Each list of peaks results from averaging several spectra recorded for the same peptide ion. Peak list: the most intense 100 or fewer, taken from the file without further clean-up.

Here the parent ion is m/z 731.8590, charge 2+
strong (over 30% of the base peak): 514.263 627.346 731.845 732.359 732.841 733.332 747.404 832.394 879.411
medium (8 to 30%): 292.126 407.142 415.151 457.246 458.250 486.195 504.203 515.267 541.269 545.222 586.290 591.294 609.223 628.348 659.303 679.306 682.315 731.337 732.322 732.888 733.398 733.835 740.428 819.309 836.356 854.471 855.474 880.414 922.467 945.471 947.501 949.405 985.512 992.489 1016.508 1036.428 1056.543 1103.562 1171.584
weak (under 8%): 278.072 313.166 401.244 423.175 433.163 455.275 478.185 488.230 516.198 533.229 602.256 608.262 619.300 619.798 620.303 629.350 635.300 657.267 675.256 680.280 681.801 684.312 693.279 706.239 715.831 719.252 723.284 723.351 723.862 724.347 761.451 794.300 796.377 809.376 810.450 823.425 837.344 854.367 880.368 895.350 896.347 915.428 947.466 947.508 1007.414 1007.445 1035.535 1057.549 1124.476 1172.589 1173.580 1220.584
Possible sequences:
1) YQDAMNILGPQGR, probability 0.99
Modified residues: none | Monoisotopic mass: 1461.7034 Da | Intensity explained: 36% | Cleavages seen: 8 of 12
Peak assignments: 627.346 = y6 | 731.845 = precursor++ | 732.359 = precursor++ isotope | 514.263 = y5 | 628.348 = y6 isotope | 1171.584 = y11 | 1056.543 = y10 | 457.246 = y4 | 740.428 = y7 | 292.126 = b2 | 854.471 = y8 | 515.267 = y5 isotope | 985.512 = y9 | 836.356 = b7 | 407.142 = b3 | 855.474 = y8 isotope | 609.223 = b5 | 586.290 = y11++ | 819.309 = b7-NH3 | 458.250 = y4 isotope | 1172.589 = y11 isotope | 629.350 = y6 2nd isotope | 706.239 = b6-NH3 | 1173.580 = y11 2nd isotope | 723.862 = precursor-NH3++ isotope | 478.185 = b4 | 723.351 = precursor-NH3++ | 1057.549 = y10 isotope

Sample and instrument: Material from Zea mays was analysed. Fragment ions were generated by CID.